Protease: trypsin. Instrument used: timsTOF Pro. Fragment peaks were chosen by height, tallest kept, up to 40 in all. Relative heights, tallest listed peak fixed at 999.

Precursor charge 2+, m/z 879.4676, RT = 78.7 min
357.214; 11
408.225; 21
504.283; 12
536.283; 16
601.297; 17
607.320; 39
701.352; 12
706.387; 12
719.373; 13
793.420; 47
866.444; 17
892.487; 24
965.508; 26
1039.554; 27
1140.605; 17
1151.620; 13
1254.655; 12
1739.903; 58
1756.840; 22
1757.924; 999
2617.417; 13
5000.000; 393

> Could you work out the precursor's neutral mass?
Neutral mass = 2 × (m/z − 1.00728) = 1756.921 Da.

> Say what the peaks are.
y3+ +NFK 408.23 | y4+ +Q 536.28 | y5+ +A 607.32 | y6+ +V 706.39 | y7+ +S 793.42 | y8+ +V 892.49 | y9+ +F 1039.55 | y10+ +T 1140.61 | y11+ +N 1254.66 | y12++ +F 701.35 | b3+ +KID 357.21 | b4+ +F 504.28 | b6+ +NT 719.37 | b7+ +F 866.44 | b8+ +V 965.51 | b10+ +SV 1151.62 | b5-NH3+ 601.30 | p+ 1757.92

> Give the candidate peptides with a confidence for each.
KIDFNTFVSVAQNFK, almost certain